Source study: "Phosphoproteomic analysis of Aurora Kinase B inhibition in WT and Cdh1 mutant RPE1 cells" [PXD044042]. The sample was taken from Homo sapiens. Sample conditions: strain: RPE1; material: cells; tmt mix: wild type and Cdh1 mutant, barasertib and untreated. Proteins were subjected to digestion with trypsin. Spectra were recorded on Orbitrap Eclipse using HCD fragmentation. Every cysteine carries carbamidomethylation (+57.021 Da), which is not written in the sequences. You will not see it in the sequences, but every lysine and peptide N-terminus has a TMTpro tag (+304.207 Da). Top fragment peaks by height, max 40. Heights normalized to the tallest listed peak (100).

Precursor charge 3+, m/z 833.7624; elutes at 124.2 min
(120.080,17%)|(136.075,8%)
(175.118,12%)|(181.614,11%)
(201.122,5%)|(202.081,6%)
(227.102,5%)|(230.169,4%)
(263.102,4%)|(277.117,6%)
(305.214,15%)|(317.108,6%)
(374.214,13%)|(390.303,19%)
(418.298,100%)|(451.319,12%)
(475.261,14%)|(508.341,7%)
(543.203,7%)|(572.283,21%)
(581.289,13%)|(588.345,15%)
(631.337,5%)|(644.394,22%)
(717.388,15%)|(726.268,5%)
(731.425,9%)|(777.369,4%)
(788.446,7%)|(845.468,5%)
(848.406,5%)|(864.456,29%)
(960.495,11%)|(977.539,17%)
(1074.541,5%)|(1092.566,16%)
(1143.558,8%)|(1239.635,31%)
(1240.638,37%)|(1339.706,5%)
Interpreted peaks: 175.118 [y(1)] | 374.214 [y(4)] | 475.261 [y(5)] | 588.345 [y(6)] | 717.388 [y(7)] | 864.456 [y(8)] | 977.539 [y(9)] | 1092.566 [y(10)] | 1239.635 [y(11)] | 418.298 [b(1)] | 644.394 [b(3)] | 731.425 [b(4)] | 788.446 [b(5)] | 845.468 [b(6)] | 960.495 [b(7)] | 1074.541 [b(8)] | 1143.558 [b(9)-H2O] | 390.303 [a(1)] | 202.081 [internal NS] | 227.102 [internal PE] | 263.102 [internal FD] | 277.117 [internal FE] | 317.108 [internal DNS] | 543.203 [internal PESGGD] | 120.080 [imm F] | 305.214 [tag ion] | 1240.638 [y(11)+i]
Likeliest peptide: IPESGGDNSVFDIFELTGAAR
Certainty: confident, 99%
Modified residues: only the fixed ones
Monoisotopic mass: 2498.2614 Da
Mass error: +1.6 ppm
Matched intensity: 81%
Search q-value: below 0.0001
Protein's organism: Homo sapiens
Observed mass: 2498.265 Da